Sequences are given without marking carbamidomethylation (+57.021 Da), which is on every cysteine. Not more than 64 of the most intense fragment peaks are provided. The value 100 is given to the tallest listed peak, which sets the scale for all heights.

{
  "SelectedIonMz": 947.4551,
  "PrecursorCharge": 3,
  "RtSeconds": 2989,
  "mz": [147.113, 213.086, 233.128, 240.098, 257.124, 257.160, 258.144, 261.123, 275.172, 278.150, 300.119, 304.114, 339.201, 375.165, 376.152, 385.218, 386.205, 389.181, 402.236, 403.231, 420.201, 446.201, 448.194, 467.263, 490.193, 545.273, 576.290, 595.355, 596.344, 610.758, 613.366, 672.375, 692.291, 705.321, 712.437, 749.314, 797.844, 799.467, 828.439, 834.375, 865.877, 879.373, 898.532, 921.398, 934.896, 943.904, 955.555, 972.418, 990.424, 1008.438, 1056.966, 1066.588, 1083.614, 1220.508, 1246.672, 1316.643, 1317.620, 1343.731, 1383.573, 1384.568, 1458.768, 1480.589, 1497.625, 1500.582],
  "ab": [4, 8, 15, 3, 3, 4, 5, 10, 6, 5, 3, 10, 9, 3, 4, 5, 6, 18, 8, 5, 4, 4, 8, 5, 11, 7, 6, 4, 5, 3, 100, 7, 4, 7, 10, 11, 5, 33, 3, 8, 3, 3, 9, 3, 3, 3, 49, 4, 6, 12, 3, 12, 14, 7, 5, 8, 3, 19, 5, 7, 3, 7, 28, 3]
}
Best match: [Gln->pyro-Glu]-QQAHKEESSPDYNPYQGVSVPLQQK (firm)
Modifications: cyclisation to pyroglutamate on the N-terminus
Formula: C124H186N34O43
Calculated monoisotopic mass: 2839.3413 Da
Cleavages seen: 20 of 24
Source protein: Secretogranin-2 (SCG2, P20616)
Neutral mass: 2839.343 Da
Labelled peaks:
147.113  y1
213.086  internal PD
233.128  internal PY-CO
240.098  b2
257.124  internal QQ
257.160  y2-H2O
258.144  y2-NH3
261.123  internal PY
275.172  y2
300.119  internal SPD
304.114  internal ESS
339.201  internal PLQ
375.165  internal YNP
376.152  internal PDY
385.218  y3-H2O
386.205  y3-NH3
389.181  internal PYQ
403.231  y3
420.201  a4
446.201  internal PYQG
448.194  b4
467.263  internal PLQQ
490.193  internal PDYN
545.273  internal PYQGV
576.290  b5
596.344  y5-NH3
610.758  b11++
613.366  y5
672.375  y12++
692.291  b12++
705.321  b6
712.437  y6
749.314  b13++
797.844  b14++
799.467  y7
834.375  b7
879.373  b15++
898.532  y8
921.398  b8
934.896  b16-NH3++
955.555  y9
990.424  b9-H2O
1008.438  b9
1066.588  y10-NH3
1083.614  y10
1220.508  b11
1246.672  y11
1343.731  y12
1383.573  b12
1384.568  b12 iso1
1480.589  b13-NH3
1497.625  b13

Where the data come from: The sample is from Bos taurus. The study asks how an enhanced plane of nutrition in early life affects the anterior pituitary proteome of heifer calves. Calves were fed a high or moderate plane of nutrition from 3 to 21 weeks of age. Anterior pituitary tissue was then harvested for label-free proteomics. Recorded for this sample: material: anterior pituitary; time: 21 weeks of age. The proteins had been digested by trypsin. How were the spectra acquired? On Q Exactive HF, using HCD.